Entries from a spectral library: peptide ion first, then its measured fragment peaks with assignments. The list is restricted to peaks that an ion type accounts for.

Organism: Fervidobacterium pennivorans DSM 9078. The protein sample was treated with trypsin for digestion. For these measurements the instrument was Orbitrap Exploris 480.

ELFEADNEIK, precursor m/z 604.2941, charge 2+
peak_mz=120.081 int=999 label=imm F,
peak_mz=129.102 int=342 label=y1-H2O,
peak_mz=130.086 int=140 label=y1-NH3,
peak_mz=147.113 int=424 label=y1,
peak_mz=215.139 int=398 label=a2,
peak_mz=225.123 int=51 label=b2-H2O,
peak_mz=243.134 int=147 label=b2,
peak_mz=260.197 int=88 label=y2,
peak_mz=430.157 int=52 label=internal EADN,
peak_mz=503.283 int=62 label=y4,
peak_mz=618.311 int=67 label=y5,
peak_mz=689.347 int=225 label=y6,
peak_mz=800.377 int=61 label=y7-H2O,
peak_mz=818.388 int=193 label=y7,
peak_mz=965.456 int=192 label=y8
Probability: 0.99

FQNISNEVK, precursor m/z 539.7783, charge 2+
peak_mz=120.080 int=999 label=imm F,
peak_mz=129.102 int=164 label=y1-H2O,
peak_mz=130.086 int=76 label=y1-NH3,
peak_mz=147.112 int=133 label=y1,
peak_mz=200.138 int=40 label=internal NI-CO,
peak_mz=202.082 int=27 label=internal SN,
peak_mz=226.081 int=20 label=internal NE-H2O,
peak_mz=228.133 int=34 label=internal NI,
peak_mz=243.108 int=17 label=internal QN,
peak_mz=244.091 int=24 label=internal NE,
peak_mz=246.181 int=83 label=y2,
peak_mz=248.138 int=21 label=a2,
peak_mz=259.107 int=93 label=b2-NH3,
peak_mz=276.133 int=191 label=b2,
peak_mz=331.123 int=79 label=internal SNE,
peak_mz=357.214 int=21 label=y3-H2O,
peak_mz=373.147 int=20 label=b3-NH3,
peak_mz=375.221 int=19 label=y3,
peak_mz=390.175 int=65 label=b3,
peak_mz=430.191 int=25 label=internal SNEV,
peak_mz=444.206 int=14 label=internal ISNE,
peak_mz=457.240 int=50 label=y8-H2O++,
peak_mz=489.266 int=46 label=y4,
peak_mz=576.297 int=206 label=y5,
peak_mz=687.307 int=53 label=b6-NH3,
peak_mz=689.382 int=81 label=y6,
peak_mz=803.423 int=356 label=y7,
peak_mz=914.455 int=115 label=y8-NH3,
peak_mz=931.480 int=29 label=y8
Probability: 0.99

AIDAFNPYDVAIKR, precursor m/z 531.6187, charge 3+
peak_mz=120.081 int=516 label=imm F,
peak_mz=136.076 int=38 label=imm Y,
peak_mz=157.133 int=999 label=a2,
peak_mz=159.076 int=78 label=internal DA-CO,
peak_mz=175.119 int=99 label=y1,
peak_mz=185.128 int=237 label=b2,
peak_mz=187.071 int=110 label=internal DA,
peak_mz=191.118 int=32 label=internal AF-CO,
peak_mz=212.102 int=12 label=internal NP,
peak_mz=219.113 int=33 label=internal AF,
peak_mz=229.119 int=43 label=internal ID,
peak_mz=233.127 int=75 label=internal PY-CO,
peak_mz=234.125 int=30 label=internal FN-CO,
peak_mz=261.123 int=36 label=internal PY,
peak_mz=262.119 int=128 label=internal FN,
peak_mz=300.155 int=130 label=b3,
peak_mz=303.214 int=24 label=y2,
peak_mz=334.139 int=134 label=internal DAF,
peak_mz=376.150 int=65 label=internal PYD,
peak_mz=416.299 int=35 label=y3,
peak_mz=432.753 int=27 label=y7++,
peak_mz=448.182 int=26 label=internal DAFN,
peak_mz=472.272 int=16 label=y8-H2O++,
peak_mz=481.277 int=329 label=y8++,
peak_mz=487.333 int=100 label=y4,
peak_mz=518.260 int=20 label=b5,
peak_mz=529.790 int=34 label=y9-NH3++,
peak_mz=538.296 int=73 label=y9++,
peak_mz=546.255 int=26 label=internal PYDVA,
peak_mz=569.376 int=12 label=y5-NH3,
peak_mz=586.403 int=123 label=y5,
peak_mz=611.832 int=17 label=y10++,
peak_mz=647.356 int=17 label=y11++,
peak_mz=659.343 int=17 label=internal PYDVAI,
peak_mz=701.429 int=205 label=y6,
peak_mz=704.863 int=40 label=y12++,
peak_mz=864.492 int=114 label=y7,
peak_mz=943.529 int=14 label=y8-H2O,
peak_mz=944.520 int=20 label=y8-NH3,
peak_mz=961.544 int=685 label=y8,
peak_mz=1058.573 int=32 label=y9-NH3,
peak_mz=1075.589 int=140 label=y9,
peak_mz=1222.668 int=16 label=y10
Probability: 0.99